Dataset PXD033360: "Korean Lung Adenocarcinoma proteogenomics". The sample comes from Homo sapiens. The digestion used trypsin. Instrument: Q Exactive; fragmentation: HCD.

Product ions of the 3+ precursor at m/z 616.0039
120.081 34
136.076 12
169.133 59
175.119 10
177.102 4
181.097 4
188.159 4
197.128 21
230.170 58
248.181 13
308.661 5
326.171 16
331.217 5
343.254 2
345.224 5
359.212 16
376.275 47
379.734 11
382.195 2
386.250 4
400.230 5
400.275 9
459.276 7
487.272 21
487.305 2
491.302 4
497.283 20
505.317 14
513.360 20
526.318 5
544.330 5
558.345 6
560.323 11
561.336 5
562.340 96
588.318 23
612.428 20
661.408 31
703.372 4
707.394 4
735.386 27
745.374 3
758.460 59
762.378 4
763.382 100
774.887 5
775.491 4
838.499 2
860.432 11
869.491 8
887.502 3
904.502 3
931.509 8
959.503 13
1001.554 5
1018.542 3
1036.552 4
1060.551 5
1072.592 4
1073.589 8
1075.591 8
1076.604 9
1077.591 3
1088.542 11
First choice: (tmt)-EQEFPVEPVGEK(tmt) (prob. 99%)
Monoisotopic mass: 1844.9926 Da; Precursor mass error: -1.5 ppm; Intensity explained: 75%; Species: Homo sapiens; Measured neutral mass: 1844.990 Da; Order taken from the database: E3-F4
Annotated peaks: b4 (763.382) | y3 (562.340) | internal-PV-CO (169.133) | y5 (758.460) | cleaved tag (230.170) | y1 (376.275) | imm F (120.081) | y4 (661.408) | a4 (735.386) | a3 (588.318) | internal-PV (197.128) | b2 (487.272) | internal-PVE (326.171) | b1 (359.212) | y2 (505.317) | b6 (959.503) | y5 2+ (379.734) | b7 (1088.542) | b5 (860.432) | a6 (931.509) | y6-H2O (869.491) | a2 (459.276) | a1 (331.217) | y3-H2O (544.330) | a7 (1060.551) | y6 (887.502) | b4-H2O (745.374) | y2-H2O (487.305)